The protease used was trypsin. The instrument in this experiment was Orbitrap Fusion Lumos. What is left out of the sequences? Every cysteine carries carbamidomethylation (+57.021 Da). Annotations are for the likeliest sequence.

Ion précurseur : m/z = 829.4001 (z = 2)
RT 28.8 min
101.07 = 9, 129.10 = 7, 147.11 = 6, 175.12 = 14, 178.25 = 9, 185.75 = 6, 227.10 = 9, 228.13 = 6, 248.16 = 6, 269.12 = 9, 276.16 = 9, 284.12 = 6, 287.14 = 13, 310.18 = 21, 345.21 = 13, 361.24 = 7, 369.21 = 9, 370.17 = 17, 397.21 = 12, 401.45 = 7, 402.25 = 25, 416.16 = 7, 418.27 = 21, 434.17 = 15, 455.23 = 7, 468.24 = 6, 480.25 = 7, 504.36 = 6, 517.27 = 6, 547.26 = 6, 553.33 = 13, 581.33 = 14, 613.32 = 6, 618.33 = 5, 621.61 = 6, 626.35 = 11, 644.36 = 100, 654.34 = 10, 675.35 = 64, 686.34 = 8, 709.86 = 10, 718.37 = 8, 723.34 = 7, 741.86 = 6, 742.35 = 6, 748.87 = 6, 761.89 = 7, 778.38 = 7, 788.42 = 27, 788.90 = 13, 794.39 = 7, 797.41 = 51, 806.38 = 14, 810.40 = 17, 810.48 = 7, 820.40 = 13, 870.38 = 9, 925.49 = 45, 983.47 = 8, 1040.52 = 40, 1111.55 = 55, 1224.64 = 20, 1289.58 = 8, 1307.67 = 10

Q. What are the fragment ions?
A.
- y6, 675.35
- y10, 1111.55
- parent-CH4SO^2, 797.41
- y8, 925.49
- y9, 1040.52
- y7, 788.42
- y3, 402.25
- y11, 1224.64
- b4-CH4SO, 370.17
- b4, 434.17
- y1, 175.12
- b8-CH4SO, 806.38
- parent-H2O^2, 820.40
- b3, 287.14
- y12-CH4SO^2, 654.34
- y12-CH4SO, 1307.67
- b3-H2O, 269.12
- immonium Q, 101.07
- b8, 870.38
- b9, 983.47
- y12^2, 686.34
- b4-H2O, 416.16
- b5, 547.26
- b14^2, 742.35
- y13-NH3^2, 741.86
- LN internal, 228.13
- y4, 517.27
- y5, 618.33

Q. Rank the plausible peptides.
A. ASQM(ox)IADHIGTDLNR
Certainty: 99%
Competing matches: n/a

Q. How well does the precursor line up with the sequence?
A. That is an error of -2.0 ppm, since the calculated m/z is 829.4018.

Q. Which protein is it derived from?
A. DNA polymerase III subunit delta (holA, A0A2G8I8Z1), residues 167 to 181.